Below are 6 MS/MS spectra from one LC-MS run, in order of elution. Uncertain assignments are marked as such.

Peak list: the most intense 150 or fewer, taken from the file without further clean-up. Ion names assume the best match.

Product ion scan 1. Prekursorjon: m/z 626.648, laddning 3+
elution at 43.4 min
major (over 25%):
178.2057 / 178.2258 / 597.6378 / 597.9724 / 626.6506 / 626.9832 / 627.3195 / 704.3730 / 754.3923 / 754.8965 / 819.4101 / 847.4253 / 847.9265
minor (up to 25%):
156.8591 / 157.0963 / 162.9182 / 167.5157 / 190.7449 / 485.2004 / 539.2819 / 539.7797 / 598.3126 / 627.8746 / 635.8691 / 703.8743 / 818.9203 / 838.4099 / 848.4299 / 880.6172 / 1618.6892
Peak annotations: 597.6378 y16 3+, 847.9265 y15 2+ iso1, 847.4253 y15 2+, 626.9832 precursor 3+ iso1, 597.9724 y16 3+ iso1, 754.8965 y13 2+ iso1, 626.6506 precursor 3+, 754.3923 y13 2+, 627.3195 precursor 3+ iso2, 704.3730 y12 2+ iso1, 539.2819 y10 2+, 848.4299 y15 2+ iso2, 598.3126 y16 3+ iso2, 703.8743 y12 2+, 157.0963 a2, 818.9203 y14 2+, 838.4099 y15-H2O 2+, 539.7797 y10 2+ iso1
Best match: SPGETSK[+114.0429]PRPFAGGGYR (fairly confident, 90%)
Matched intensity: 73%; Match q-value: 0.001; Protein: NSFL1 cofactor p47 (NSFL1C, Q9UNZ2); Observed mass: 1876.922 Da; Stretches of unproven order: S6-K7, P8-R17

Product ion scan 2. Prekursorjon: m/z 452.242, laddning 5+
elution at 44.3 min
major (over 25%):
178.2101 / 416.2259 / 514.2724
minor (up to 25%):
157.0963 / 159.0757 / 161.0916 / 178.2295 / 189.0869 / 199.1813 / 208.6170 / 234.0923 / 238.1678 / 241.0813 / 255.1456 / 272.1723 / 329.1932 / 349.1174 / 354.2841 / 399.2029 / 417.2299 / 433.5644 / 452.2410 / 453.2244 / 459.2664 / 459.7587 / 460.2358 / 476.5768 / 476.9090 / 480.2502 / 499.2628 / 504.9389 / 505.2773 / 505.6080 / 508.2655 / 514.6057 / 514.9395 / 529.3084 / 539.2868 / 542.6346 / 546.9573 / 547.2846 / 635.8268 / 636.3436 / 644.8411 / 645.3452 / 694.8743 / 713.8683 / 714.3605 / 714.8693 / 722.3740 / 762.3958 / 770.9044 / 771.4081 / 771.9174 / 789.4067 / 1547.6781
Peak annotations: 416.2259 y4, 161.0916 a2, 417.2299 y4 iso1, 329.1932 y3, 189.0869 b2, 529.3084 y5, 272.1723 y2, 452.2410 precursor 5+, 255.1456 y2-NH3, 399.2029 y4-NH3, 208.6170 y4 2+
Best match: TSPSSDK[+114.0429]VQKDKAELISGPR (doubtful, 30%); alternatively TSPSSDKVQKDK[+114.0429]AELISGPR (doubtful, 30%); alternatively TSPSSDKVQK[+114.0429]DKAELISGPR (doubtful, 25%)
The fragments leave the site open.
Protein: Vitamin K-dependent gamma-carboxylase (GGCX, P38435); Observed mass: 2256.174 Da

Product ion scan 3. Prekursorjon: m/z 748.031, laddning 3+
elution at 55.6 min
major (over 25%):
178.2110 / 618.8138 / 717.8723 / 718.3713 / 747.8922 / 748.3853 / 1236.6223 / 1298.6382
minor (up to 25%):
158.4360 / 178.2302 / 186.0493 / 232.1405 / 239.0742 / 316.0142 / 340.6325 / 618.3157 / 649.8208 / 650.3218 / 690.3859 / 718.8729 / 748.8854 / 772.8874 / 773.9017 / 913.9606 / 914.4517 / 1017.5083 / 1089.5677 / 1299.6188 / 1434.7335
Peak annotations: 718.3713 y10 2+ iso1, 717.8723 y10 2+, 913.9606 y13 2+, 1434.7335 y10, 772.8874 y11-H2O 2+, 718.8729 y10 2+ iso2
Best match: ADTQTYQPYNKDWIK[+114.0429]EK (doubtful, 30%); alternatively ADTQTYQPYNK[+114.0429]DWIKEK (doubtful, 20%); alternatively ADTQTYQPYNKDWIKEK[+114.0429] (doubtful, 5%); alternatively something unlisted (tentative, 45%)
The fragments leave the site open.
Observed mass: 2241.071 Da

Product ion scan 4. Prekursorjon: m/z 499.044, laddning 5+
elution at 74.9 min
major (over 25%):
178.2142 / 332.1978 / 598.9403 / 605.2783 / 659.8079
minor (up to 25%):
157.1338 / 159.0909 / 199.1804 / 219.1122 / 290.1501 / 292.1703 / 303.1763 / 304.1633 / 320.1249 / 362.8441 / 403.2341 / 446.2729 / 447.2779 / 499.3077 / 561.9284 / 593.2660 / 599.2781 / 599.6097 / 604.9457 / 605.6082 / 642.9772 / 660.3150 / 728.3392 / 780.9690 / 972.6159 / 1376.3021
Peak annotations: 605.2783 y14 3+ iso1, 659.8079 y10 2+, 332.1978 b3, 604.9457 y14 3+, 403.2341 b4, 561.9284 y13 3+, 446.2729 y3, 728.3392 y11 2+, 660.3150 y10 2+ iso1, 290.1501 int(AFA), 605.6082 y14 3+ iso2, 157.1338 a2, 292.1703 y4 2+
Best match: LAFAYLEDLHSEFDEQHGK[+114.0429]K (leaning, 80%); alternatively LAFAYLEDLHSEFDEQHGKK[+114.0429] (doubtful, 10%)
The fragments leave the site open.
Protein: Vesicle-trafficking protein SEC22b (SEC22B, O75396); Observed mass: 2490.184 Da

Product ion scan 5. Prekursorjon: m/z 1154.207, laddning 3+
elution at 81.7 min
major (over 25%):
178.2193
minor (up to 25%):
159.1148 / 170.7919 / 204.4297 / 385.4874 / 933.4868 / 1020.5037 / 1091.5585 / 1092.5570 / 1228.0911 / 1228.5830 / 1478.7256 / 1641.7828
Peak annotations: 1228.0911 y21 2+, 1091.5585 y10, 1092.5570 y10 iso1, 1228.5830 y21 2+ iso1, 933.4868 y8, 1641.7828 y15, 1478.7256 y14
Best match: FEDVVNQSSPK[+114.0429]NC[+57.0215]TVYC[+57.0215]GGIASGLTDQLMR (tentative, 60%); alternatively something unlisted (tentative, 40%)
Observed mass: 3459.599 Da

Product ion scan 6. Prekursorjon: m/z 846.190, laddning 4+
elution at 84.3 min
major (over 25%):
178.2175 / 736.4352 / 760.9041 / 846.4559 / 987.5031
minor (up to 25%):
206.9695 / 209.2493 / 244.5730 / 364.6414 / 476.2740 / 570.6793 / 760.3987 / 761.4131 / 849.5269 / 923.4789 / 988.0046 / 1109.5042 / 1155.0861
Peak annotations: 736.4352 y5, 760.9041 b13 2+ iso1, 987.5031 b17 2+, 849.5269 y6, 988.0046 b17 2+ iso1, 760.3987 b13 2+
Best match: VVEKDNDVLLHWAPVEEAGDSTQILFSK[+114.0429]K (tentative, 50%); alternatively VVEKDNDVLLHWAPVEEAGDSTQILFSKK[+114.0429] (doubtful, 5%); alternatively something unlisted (tentative, 45%)
The fragments leave the site open.
Observed mass: 3380.731 Da

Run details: This sample is of Homo sapiens origin. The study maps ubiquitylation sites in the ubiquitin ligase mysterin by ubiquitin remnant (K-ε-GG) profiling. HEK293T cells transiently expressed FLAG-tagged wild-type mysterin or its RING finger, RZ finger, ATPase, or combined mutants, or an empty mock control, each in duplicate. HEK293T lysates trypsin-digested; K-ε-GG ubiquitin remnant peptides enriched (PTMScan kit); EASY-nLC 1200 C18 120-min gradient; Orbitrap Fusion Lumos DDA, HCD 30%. Conditions of this sample: strain: HEK293T; material: cells; extract: K-ε-GG ubiquitin remnant peptide enrichment. Digestion protease: trypsin. These are HCD spectra acquired on Orbitrap Fusion Lumos.